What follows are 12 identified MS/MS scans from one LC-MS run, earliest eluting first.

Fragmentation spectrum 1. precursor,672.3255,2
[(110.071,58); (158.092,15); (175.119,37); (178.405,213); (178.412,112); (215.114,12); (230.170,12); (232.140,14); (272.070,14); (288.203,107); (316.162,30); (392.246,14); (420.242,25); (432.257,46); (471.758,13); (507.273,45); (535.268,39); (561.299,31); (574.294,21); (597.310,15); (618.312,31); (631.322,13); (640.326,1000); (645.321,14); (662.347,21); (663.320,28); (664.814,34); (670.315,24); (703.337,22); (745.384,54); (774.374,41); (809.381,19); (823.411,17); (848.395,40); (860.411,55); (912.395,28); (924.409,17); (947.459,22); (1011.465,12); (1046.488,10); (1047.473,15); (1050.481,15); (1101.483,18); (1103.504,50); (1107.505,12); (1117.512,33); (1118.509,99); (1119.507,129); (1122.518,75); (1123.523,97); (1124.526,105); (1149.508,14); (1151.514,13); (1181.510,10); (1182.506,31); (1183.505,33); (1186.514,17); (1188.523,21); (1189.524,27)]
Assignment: (+304.21)-DDM(+15.99)TEVTGR
Conf.: probable, 90%
Assigned peaks: y1-17 at 158.092, y1 at 175.119, y2-17 at 215.114, y2 at 232.140, y3-17 at 316.162, a1 at 392.246, b1 at 420.242, y4 at 432.257, a2 at 507.273, b2 at 535.268, y5 at 561.299, precursor-64^2 at 640.326, y6-17 at 645.321, y6 at 662.347, precursor-18^2 at 663.320, y7-64 at 745.384, y7 at 809.381, b5-64 at 848.395, y8-64 at 860.411, b5 at 912.395, y8 at 924.409, b6-64 at 947.459, b6 at 1011.465, b8-18 at 1151.514

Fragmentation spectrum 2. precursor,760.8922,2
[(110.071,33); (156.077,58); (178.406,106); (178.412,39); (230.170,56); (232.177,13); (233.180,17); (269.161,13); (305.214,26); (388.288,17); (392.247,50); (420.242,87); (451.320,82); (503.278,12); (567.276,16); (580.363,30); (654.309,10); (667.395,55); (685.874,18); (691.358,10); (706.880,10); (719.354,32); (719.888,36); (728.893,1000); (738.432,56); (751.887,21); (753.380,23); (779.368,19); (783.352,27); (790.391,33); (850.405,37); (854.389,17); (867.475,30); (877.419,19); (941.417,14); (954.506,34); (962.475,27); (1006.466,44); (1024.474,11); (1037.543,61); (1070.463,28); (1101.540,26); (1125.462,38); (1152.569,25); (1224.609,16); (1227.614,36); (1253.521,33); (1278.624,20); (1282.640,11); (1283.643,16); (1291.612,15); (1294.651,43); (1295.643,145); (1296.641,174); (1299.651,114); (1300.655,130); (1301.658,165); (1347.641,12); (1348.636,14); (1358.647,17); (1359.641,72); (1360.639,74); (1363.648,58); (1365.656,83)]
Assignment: (+304.21)-DM(+15.99)SEASEK(+304.21)
Conf.: confident, 99%
Assigned peaks: intact tag at 305.214, a1 at 392.247, b1 at 420.242, y1 at 451.320, b2-64 at 503.278, b2 at 567.276, y2 at 580.363, b3 at 654.309, y3 at 667.395, b4-64 at 719.354, precursor-64^2 at 728.893, y4 at 738.432, precursor-18^2 at 751.887, b4 at 783.352, b5-64 at 790.391, b5 at 854.389, y5 at 867.475, b6-64 at 877.419, b6 at 941.417, y6 at 954.506, b7-64 at 1006.466, y7-64 at 1037.543, b7 at 1070.463, y7 at 1101.540

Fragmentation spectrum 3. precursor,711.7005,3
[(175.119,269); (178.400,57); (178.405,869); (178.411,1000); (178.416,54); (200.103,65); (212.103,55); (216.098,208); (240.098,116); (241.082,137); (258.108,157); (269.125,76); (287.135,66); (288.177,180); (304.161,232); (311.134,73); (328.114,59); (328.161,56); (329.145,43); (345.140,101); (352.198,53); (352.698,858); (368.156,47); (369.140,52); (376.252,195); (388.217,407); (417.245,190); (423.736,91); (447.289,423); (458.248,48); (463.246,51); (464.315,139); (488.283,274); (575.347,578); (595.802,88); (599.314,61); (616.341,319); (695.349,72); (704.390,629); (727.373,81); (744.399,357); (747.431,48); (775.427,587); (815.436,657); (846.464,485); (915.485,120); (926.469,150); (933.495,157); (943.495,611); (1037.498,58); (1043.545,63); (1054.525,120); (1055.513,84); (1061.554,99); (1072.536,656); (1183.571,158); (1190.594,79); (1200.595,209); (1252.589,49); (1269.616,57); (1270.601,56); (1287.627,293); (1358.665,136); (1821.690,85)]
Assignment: (+304.21)-AAQEAASQEQAQQALER
Conf.: confident, 99%
Assigned peaks: y1 at 175.119, internal-AQ at 200.103, internal-SQ at 216.098, internal-QE-18 at 240.098, internal-QE at 258.108, y2-17 at 287.135, y2 at 304.161, internal-AQE-18 at 311.134, internal-QAQ at 328.161, internal-AQE at 329.145, internal-SQE at 345.140, b1 at 376.252, y3 at 417.245, b2 at 447.289, y8-18^2 at 463.246, y4 at 488.283, b3 at 575.347, y5-17 at 599.314, y5 at 616.341, b4 at 704.390, y6-17 at 727.373, y6 at 744.399, a5 at 747.431, b5 at 775.427, y7 at 815.436, b6 at 846.464, b7-18 at 915.485, y8-17 at 926.469, b7 at 933.495, y8 at 943.495, b8-18 at 1043.545, y9-18 at 1054.525, y9-17 at 1055.513, b8 at 1061.554, y9 at 1072.536, y10-17 at 1183.571, b9 at 1190.594, y10 at 1200.595, y11-18 at 1269.616, y11-17 at 1270.601, y11 at 1287.627, y12 at 1358.665

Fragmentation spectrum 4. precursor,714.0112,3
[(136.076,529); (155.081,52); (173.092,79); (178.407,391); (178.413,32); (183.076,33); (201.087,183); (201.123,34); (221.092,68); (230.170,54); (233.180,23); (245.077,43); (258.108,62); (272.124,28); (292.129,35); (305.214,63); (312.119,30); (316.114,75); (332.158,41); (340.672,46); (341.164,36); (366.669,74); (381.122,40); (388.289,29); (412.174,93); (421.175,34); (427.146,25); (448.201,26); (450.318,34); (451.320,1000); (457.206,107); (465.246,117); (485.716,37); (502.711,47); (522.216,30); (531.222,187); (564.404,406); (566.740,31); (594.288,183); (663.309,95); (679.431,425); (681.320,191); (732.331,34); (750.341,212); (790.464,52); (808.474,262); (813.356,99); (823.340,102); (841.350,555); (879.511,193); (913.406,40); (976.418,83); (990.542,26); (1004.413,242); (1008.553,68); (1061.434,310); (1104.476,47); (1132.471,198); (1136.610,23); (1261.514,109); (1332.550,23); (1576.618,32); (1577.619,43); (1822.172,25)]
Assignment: (+304.21)-C(+57.02)ESC(+57.02)YGAEAEDIK(+304.21)
Conf.: confident, 99%
Assigned peaks: Imm-Y at 136.076, internal-AE-28 at 173.092, internal-AE-18 at 183.076, internal-AE at 201.087, internal-YG at 221.092, internal-ED at 245.077, internal-GAE at 258.108, internal-AEA at 272.124, internal-YGA at 292.129, intact tag at 305.214, internal-AED at 316.114, internal-C(+57.02)YG at 381.122, internal-YGAE at 421.175, y1 at 451.320, b1 at 465.246, y2 at 564.404, b2 at 594.288, b3-18 at 663.309, y3 at 679.431, b3 at 681.320, y4-18 at 790.464, y4 at 808.474, a4 at 813.356, b4-18 at 823.340, b4 at 841.350, y5 at 879.511, a5 at 976.418, y6-18 at 990.542, b5 at 1004.413, y6 at 1008.553, b6 at 1061.434, a7 at 1104.476, b7 at 1132.471, y8 at 1136.610, b8 at 1261.514, b9 at 1332.550, b11 at 1576.618, b11+i at 1577.619

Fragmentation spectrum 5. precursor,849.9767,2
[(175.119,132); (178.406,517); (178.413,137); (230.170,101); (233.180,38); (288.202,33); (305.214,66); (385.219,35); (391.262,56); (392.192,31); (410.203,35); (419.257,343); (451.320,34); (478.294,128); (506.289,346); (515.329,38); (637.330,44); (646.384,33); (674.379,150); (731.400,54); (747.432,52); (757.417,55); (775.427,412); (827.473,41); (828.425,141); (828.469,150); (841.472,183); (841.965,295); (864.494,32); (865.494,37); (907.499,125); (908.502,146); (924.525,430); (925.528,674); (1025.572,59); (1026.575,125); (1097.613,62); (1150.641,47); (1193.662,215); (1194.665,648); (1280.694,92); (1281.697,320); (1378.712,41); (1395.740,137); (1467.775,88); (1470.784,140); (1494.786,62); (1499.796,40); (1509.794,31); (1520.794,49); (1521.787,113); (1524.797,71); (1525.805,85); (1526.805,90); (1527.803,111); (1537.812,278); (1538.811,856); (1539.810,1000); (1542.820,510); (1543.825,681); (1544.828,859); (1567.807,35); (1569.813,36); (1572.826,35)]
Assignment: (+304.21)-NSPATPPNTLNLR
Conf.: confident, 99%
Assigned peaks: y1 at 175.119, y2 at 288.202, intact tag at 305.214, y3-17 at 385.219, a1 at 391.262, internal-TPPN at 410.203, b1 at 419.257, a2 at 478.294, b2 at 506.289, y4 at 515.329, internal-PPNTLN at 637.330, a4 at 646.384, b4 at 674.379, a5 at 747.432, b5-18 at 757.417, b5 at 775.427, y7 at 827.473, y8-17 at 907.499, y8 at 924.525, y9 at 1025.572, y11 at 1193.662, y12 at 1280.694

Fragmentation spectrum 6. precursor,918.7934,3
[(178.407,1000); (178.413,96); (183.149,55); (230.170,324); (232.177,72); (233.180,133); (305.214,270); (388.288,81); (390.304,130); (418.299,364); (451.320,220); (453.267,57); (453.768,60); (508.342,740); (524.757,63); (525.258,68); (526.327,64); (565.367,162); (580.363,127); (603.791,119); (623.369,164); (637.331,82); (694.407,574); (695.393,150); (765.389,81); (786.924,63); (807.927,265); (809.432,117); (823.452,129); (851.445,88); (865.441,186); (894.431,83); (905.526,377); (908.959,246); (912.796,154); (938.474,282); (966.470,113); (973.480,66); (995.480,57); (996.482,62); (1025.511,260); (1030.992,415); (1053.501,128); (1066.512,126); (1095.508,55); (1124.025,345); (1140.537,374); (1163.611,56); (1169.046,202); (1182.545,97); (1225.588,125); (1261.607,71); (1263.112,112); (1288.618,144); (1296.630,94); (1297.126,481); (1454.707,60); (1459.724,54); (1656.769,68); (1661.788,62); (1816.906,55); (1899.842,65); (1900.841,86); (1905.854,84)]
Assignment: (+304.21)-LFEESDDK(+304.21)EDEDADGK(+304.21)
Conf.: confident, 99%
Assigned peaks: intact tag at 305.214, a1 at 390.304, b1 at 418.299, y1 at 451.320, y2 at 508.342, b2 at 565.367, y3 at 623.369, b3 at 694.407, b8^2 at 786.924, y9^2 at 807.927, y5 at 809.432, b4 at 823.452, b9^2 at 851.445, y10^2 at 865.441, b10^2 at 908.959, precursor-18^3 at 912.796, y6 at 938.474, y12^2 at 966.470, b11^2 at 973.480, b6 at 1025.511, b12^2 at 1030.992, y7 at 1053.501, b13^2 at 1066.512, y14^2 at 1095.508, b14^2 at 1124.025, b7 at 1140.537, y15^2 at 1169.046, y8 at 1182.545, b10 at 1816.906
Likely interfering peptide: (+304.21)-M(+15.99)NAQETATGM(+15.99)AFEEPIDEK(+304.21), 3+, precursor 918.12. Ions: y2 at 580.363, b3 at 637.331, y3 at 695.393, b4 at 765.389, b5 at 894.431, y5 at 905.526, b6 at 995.480, y7 at 1163.611

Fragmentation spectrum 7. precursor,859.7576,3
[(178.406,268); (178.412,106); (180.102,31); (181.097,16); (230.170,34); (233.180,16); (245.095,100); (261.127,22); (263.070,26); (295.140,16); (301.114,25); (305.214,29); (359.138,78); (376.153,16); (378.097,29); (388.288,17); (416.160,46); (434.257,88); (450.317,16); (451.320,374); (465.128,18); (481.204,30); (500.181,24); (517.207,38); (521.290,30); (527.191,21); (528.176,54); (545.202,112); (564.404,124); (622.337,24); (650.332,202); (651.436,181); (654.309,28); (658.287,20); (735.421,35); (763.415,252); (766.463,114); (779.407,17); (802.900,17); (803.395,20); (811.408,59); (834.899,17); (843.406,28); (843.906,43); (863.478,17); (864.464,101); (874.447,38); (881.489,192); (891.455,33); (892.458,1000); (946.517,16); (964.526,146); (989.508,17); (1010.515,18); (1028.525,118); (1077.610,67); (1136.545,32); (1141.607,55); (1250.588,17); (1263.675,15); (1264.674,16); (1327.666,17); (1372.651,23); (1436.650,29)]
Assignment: (+304.21)-ESELEPM(+15.99)NGEIM(+15.99)DDSLK(+304.21)
Conf.: confident, 99%
Assigned peaks: internal-PM(+15.99) at 245.095, internal-IM(+15.99) at 261.127, internal-M(+15.99)D at 263.070, internal-NGE at 301.114, intact tag at 305.214, internal-PM(+15.99)N at 359.138, internal-IM(+15.99)D at 376.153, internal-M(+15.99)DD at 378.097, internal-PM(+15.99)NG at 416.160, b1 at 434.257, y1 at 451.320, internal-M(+15.99)DDS at 465.128, b2 at 521.290, internal-PM(+15.99)NGE at 545.202, y2 at 564.404, a3 at 622.337, b3 at 650.332, y3 at 651.436, internal-PM(+15.99)NGEI at 658.287, a4 at 735.421, b4 at 763.415, y4 at 766.463, y12-64^2 at 811.408, y12-17^2 at 834.899, y12^2 at 843.406, y12^2+i at 843.906, y5-18 at 863.478, y5-17 at 864.464, b5-18 at 874.447, y5 at 881.489, b5 at 892.458, y6-64 at 964.526, b6 at 989.508, y6-18 at 1010.515, y6 at 1028.525, y7-64 at 1077.610, b7 at 1136.545, y7 at 1141.607, b8 at 1250.588, y9-64 at 1263.675, y9-64+i at 1264.674, y9 at 1327.666, b10-64 at 1372.651, b10 at 1436.650

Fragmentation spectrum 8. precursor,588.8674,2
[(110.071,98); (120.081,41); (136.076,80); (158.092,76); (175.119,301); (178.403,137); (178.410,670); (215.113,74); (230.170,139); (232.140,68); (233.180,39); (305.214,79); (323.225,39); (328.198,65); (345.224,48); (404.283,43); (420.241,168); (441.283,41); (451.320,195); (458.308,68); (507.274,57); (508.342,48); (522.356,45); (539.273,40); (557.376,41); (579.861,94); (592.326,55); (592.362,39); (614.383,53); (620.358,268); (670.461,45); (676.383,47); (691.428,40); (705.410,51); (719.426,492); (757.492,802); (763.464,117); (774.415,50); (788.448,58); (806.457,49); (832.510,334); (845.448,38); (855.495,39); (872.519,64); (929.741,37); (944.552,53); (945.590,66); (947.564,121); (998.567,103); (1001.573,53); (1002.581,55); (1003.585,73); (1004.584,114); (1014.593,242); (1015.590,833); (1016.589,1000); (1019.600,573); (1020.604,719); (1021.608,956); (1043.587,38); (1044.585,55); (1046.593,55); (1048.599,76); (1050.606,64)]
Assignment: (+304.21)-DSLVLLGR
Conf.: confident, 99%
Assigned peaks: y1-17 at 158.092, y1 at 175.119, y2-17 at 215.113, y2 at 232.140, intact tag at 305.214, y3-17 at 328.198, y3 at 345.224, b1 at 420.241, y4-17 at 441.283, y4 at 458.308, b2 at 507.274, y5 at 557.376, precursor-18^2 at 579.861, a3 at 592.362, b3 at 620.358, y6 at 670.461, a4 at 691.428, b4 at 719.426, y7 at 757.492, b5 at 832.510, b6 at 945.590

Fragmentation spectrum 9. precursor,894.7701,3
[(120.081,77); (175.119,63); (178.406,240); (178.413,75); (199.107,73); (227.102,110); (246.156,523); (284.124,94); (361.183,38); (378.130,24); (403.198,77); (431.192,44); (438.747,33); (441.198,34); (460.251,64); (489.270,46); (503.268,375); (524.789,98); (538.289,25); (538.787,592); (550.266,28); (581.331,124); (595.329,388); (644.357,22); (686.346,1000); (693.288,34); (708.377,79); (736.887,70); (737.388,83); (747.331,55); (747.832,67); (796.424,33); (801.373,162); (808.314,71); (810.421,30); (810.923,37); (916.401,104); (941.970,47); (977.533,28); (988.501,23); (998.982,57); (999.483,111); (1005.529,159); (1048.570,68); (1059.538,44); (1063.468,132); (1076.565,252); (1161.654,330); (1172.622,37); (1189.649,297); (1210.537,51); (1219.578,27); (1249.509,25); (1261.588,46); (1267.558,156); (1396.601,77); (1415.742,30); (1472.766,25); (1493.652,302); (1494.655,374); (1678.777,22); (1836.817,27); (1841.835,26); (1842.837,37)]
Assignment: (+304.21)-RENTAEALPEGFFDDPEVDAR
Conf.: confident, 99%
Assigned peaks: Imm-F at 120.081, y1 at 175.119, internal-PE-28 at 199.107, internal-PE at 227.102, y2 at 246.156, internal-PEG at 284.124, y3 at 361.183, internal-FDD at 378.130, internal-PEGF at 431.192, b5^2 at 438.747, internal-DPEV at 441.198, y4 at 460.251, b6^2 at 503.268, b7^2 at 538.787, b8^2 at 595.329, y6 at 686.346, internal-PEGFFD at 693.288, b10^2 at 708.377, b11^2 at 736.887, b11^2+i at 737.388, y13^2 at 747.331, y13^2+i at 747.832, y7 at 801.373, b12^2 at 810.421, b12^2+i at 810.923, y8 at 916.401, a6 at 977.533, b6-17 at 988.501, b15^2 at 998.982, b15^2+i at 999.483, b6 at 1005.529, a7 at 1048.570, b7-17 at 1059.538, y9 at 1063.468, b7 at 1076.565, a8 at 1161.654, b8-17 at 1172.622, b8 at 1189.649, y10 at 1210.537, y11 at 1267.558, y12 at 1396.601, b10 at 1415.742, b11 at 1472.766, y13 at 1493.652, y13+i at 1494.655

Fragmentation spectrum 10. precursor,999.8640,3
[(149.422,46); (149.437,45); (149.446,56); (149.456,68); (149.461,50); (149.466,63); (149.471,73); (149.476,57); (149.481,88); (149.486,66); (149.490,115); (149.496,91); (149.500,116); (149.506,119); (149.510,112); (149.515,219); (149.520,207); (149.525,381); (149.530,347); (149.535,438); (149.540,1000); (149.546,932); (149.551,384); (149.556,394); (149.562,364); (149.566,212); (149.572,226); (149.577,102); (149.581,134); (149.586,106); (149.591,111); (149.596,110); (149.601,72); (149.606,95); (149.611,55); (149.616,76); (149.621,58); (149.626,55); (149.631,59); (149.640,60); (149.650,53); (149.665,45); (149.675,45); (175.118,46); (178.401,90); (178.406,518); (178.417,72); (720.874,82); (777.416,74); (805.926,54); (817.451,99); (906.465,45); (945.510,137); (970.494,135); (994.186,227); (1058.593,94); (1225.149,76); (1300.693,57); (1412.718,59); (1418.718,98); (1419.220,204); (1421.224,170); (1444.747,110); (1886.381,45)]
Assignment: (+304.21)-EDRPISFYQLGSNQLQSNAVSLAR
Conf.: probable, 90%
Assigned peaks: y1 at 175.118, b9^2 at 720.874, b10^2 at 777.416, b11^2 at 805.926, y8 at 817.451, b13^2 at 906.465, y9 at 945.510, b14^2 at 970.494, precursor-17^3 at 994.186, y10 at 1058.593, y22^2 at 1225.149, y12 at 1300.693, y14 at 1444.747

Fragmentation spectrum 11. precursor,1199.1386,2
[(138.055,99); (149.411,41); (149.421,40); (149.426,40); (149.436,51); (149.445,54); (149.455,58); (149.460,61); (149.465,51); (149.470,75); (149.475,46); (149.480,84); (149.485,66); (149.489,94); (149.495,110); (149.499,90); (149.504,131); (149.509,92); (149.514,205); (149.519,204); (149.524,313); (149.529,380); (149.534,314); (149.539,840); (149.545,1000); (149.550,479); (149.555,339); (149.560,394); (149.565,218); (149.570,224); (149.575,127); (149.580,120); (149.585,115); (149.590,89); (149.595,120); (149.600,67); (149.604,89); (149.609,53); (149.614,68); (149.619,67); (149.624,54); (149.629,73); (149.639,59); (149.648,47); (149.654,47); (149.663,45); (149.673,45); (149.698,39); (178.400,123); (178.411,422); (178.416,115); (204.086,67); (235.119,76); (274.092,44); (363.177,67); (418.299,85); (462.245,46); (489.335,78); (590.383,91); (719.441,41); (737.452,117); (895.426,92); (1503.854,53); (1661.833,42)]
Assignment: (+304.21)-LATFPNGPSVTLPHQVVDNS
Conf.: probable, 90%
Assigned peaks: b1 at 418.299, b2 at 489.335, b3 at 590.383, b4-18 at 719.441, b4 at 737.452, y8 at 895.426

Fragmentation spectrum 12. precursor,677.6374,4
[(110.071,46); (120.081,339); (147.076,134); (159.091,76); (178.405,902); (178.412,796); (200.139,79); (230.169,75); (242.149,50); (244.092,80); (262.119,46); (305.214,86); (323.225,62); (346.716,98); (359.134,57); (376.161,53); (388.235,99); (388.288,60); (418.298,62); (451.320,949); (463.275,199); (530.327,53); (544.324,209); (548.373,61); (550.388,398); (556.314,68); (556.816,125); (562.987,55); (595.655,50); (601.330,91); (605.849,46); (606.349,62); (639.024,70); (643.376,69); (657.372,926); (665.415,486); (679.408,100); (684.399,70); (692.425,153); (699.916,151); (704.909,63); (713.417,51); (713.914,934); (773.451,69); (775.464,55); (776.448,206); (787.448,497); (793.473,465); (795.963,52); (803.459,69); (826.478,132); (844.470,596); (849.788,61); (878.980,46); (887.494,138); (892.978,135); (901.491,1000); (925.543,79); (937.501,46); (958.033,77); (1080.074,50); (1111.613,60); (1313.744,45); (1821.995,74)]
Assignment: (+304.21)-ETLRPSVPEIFNNIQDVK(+304.21)
Conf.: confident, 99%
Assigned peaks: Imm-F at 120.081, internal-IQ at 242.149, internal-QD at 244.092, internal-FN at 262.119, intact tag at 305.214, internal-FNN at 376.161, y4-18^2 at 388.235, y1 at 451.320, b7^2 at 544.324, y2 at 550.388, b9^2 at 657.372, y3 at 665.415, b10-18^2 at 704.909, b10^2 at 713.914, y4-18 at 775.464, y4-17 at 776.448, b11^2 at 787.448, y4 at 793.473, b12^2 at 844.470, b13-17^2 at 892.978, b13^2 at 901.491, b14^2 at 958.033, b9 at 1313.744
Likely interfering peptide: (+304.21)-GFGIFVEGVEPGSK(+304.21), 3+, precursor 677.72. Ions: b4 at 679.408, y4 at 692.425, b5 at 826.478, b6 at 925.543, b8 at 1111.613

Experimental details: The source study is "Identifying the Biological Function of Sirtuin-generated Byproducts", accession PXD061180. Taxonomy: Homo sapiens. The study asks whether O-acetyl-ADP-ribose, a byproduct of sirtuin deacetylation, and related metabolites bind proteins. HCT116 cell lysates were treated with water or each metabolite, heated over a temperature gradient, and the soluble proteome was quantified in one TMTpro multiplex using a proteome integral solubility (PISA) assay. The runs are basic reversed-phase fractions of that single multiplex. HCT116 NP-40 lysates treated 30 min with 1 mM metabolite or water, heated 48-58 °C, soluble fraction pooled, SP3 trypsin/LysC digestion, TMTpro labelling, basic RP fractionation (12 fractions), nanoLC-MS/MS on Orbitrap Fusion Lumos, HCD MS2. The proteins underwent trypsin digestion. The spectra come from Orbitrap Fusion Lumos, and fragmentation was by HCD.